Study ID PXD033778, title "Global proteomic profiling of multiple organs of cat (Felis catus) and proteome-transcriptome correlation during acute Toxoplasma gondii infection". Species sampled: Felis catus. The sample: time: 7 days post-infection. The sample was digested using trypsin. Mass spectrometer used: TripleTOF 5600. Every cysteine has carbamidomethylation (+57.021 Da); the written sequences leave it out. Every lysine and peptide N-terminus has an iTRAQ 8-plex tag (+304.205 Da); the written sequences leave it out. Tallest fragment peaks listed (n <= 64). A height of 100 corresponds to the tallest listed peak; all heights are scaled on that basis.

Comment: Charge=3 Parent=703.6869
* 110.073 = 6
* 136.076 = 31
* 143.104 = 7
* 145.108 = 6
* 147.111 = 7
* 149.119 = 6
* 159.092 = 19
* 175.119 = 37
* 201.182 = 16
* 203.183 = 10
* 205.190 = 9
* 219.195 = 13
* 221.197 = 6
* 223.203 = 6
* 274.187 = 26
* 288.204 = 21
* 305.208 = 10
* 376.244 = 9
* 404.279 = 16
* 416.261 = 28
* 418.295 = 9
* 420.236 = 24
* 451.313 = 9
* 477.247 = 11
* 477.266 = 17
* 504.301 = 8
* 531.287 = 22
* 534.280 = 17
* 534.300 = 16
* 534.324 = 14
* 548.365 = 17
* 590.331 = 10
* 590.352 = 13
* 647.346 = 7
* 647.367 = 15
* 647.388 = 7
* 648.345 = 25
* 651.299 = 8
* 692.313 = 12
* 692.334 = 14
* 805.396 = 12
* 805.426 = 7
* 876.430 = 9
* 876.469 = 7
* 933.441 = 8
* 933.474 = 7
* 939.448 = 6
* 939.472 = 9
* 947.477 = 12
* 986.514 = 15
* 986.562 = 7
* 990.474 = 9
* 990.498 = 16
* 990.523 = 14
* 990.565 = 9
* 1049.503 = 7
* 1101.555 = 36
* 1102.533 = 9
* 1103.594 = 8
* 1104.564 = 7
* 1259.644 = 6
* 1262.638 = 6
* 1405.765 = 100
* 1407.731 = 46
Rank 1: AQQEDALAQQAFEEAR
Confidence in the match: strong
Monoisotopic mass: 2108.0441 Da; Mass error: -2.5 ppm; Share of listed intensity explained: 11%; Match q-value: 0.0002; Precursor neutral mass: 2108.039 Da; Order not shown by the fragments: Q3-D5, A8-Q9, Q10-A11, F12-A15
Labelled peaks: 175.12 = y1, 651.30 = y5, 1049.50 = y9, 376.24 = b1, 504.30 = b2, 876.43 = b5, 947.48 = b6, 1259.64 = b9, 305.21 = intact tag